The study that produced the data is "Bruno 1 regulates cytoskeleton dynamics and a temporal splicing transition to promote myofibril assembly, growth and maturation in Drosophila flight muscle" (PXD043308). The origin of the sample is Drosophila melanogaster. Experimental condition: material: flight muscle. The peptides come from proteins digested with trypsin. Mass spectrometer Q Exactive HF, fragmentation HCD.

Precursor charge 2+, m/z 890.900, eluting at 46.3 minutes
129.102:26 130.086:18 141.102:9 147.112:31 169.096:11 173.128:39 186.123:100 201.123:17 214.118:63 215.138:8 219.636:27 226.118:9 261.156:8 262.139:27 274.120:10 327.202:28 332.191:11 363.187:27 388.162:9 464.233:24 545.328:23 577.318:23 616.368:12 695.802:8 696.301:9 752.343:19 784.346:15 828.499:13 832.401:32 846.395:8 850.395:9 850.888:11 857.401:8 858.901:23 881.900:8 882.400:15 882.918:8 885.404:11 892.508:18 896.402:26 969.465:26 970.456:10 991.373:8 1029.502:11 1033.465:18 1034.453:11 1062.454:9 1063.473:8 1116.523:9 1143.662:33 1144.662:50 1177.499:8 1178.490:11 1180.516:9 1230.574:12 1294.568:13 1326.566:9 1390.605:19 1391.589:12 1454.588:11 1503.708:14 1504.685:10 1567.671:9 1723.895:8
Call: NVLC(cam)NFHGM(ox)DLTTDK (firm, 99%)
PTMs: carbamidomethylation on C4 and oxidation on M9; Molecular formula: C74H117N21O26S2; Calculated monoisotopic mass: 1779.7920 Da; Matched intensity: 59%; Cleavages seen: 11 of 14; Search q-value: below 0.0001; Precursor neutral mass: 1779.785 Da
Annotation:
147.112,y1
262.139,y2
363.187,y3
464.233,y4
577.318,y5
896.402,y8
1033.465,y9
1180.516,y10
1294.568,y11
1454.588,y12
1567.671,y13
784.346,y13++
214.118,b2
327.202,b3
885.404,b7
129.102,y1-H2O
130.086,y1-NH3
832.401,y8-CH4SO
969.465,y9-CH4SO
1116.523,y10-CH4SO
1230.574,y11-CH4SO
1390.605,y12-CH4SO
752.343,y13-CH4SO++
186.123,a2
857.401,a7
858.901,prec-CH4SO++
881.900,prec-H2O++
215.138,int. LT
274.120,int. LC(cam)
388.162,int. LC(cam)N
882.400,prec-H2O++ 13C